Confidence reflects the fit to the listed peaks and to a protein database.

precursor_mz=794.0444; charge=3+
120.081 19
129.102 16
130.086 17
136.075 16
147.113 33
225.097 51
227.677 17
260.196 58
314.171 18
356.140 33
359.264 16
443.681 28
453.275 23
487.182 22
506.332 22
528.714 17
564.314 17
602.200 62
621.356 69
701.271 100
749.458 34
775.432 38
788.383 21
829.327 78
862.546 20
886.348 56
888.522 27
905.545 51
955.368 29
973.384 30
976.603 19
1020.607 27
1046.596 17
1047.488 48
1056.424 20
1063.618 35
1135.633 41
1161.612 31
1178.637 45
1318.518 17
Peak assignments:
* 147.11 = y1 +K
* 260.20 = y2 +L
* 359.26 = y3 +V
* 506.33 = y4 +F
* 621.36 = y5 +D
* 905.55 = y7 +IK[+43.0058]
* 453.28 = y7(2+)
* 1063.62 = y9 +SA
* 1178.64 = y10 +D
* 225.10 = b2 +SH
* 356.14 = b3 +M
* 487.18 = b4 +M
* 602.20 = b5 +D
* 701.27 = b6 +V
* 829.33 = b7 +Q
* 886.35 = b8 +G
* 443.68 = b8(2+)
* 973.38 = b9 +S
* 129.10 = y1-H2O
* 130.09 = y1-NH3
* 775.43 = y6-NH3
* 888.52 = y7-NH3
* 1046.60 = y9-NH3
* 1161.61 = y10-NH3
* 955.37 = b9-H2O
* 1056.42 = b10-H2O
* 528.71 = b10-H2O(2+)
* 120.08 = imm(F)
Rank 1: SHMMDVQGSTQDSAIK[+43.0058]DFVLK (0.90)
Modified residues: carbamylation on K16; Molecular formula: C100H162N28O35S2; Theoretical neutral mass: 2379.1199 Da; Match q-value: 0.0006; Protein's organism: Homo sapiens; Precursor neutral mass: 2379.111 Da; Order not shown by the fragments: S1-H2, T10-Q11, S13-A14, I15-K16

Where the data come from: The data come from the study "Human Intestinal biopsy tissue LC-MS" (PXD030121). Species sampled: Homo sapiens. Sample conditions: material: colon biopsy tissue; clinical group: severe ulcerative colitis; treatment: none (no infliximab history). The protease used was trypsin. MS instrument: Orbitrap Exploris 480 | fragmentation: HCD.